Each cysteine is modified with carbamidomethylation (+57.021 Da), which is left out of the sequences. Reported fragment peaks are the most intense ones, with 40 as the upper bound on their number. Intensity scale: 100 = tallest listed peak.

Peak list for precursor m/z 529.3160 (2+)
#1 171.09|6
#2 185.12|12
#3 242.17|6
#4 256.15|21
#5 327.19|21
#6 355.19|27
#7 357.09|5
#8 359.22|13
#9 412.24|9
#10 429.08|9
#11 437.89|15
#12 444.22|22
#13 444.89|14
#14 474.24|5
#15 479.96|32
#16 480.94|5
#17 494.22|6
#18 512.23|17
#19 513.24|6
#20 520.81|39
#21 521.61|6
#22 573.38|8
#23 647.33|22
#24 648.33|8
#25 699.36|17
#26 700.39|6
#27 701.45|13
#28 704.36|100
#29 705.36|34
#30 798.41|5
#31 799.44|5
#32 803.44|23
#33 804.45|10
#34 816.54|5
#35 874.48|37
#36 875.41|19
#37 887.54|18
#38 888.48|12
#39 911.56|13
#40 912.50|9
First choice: VAADKVDVLK - high
Monoisotopic mass: 1056.6179 Da
Protein: Cytosol non-specific dipeptidase (pepD, P15288)
Protein's organism: Escherichia coli
Observed mass: 1056.617 Da
Order not fixed by the main ion series: none
Assigned peaks:
b2: 171.09
b4: 357.09
y3: 359.22
y8^2: 444.22
y4: 474.24
y9^2: 479.96
y5: 573.38
b7: 699.36
b7 M+1: 700.39
y6: 701.45
b8: 798.41
y7: 816.54
y8: 887.54
y8 M+1: 888.48
b9: 911.56
b9 M+1: 912.50

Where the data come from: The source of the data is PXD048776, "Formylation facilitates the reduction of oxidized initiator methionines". The biological material was derived from Escherichia coli. Sample details: method: C18 nanoLC, Orbitrap Fusion Lumos, positive mode, DDA CID. Protease used: trypsin. The experiment used CID for fragmentation. The fragment scans are low resolution (about ±0.5 m/z).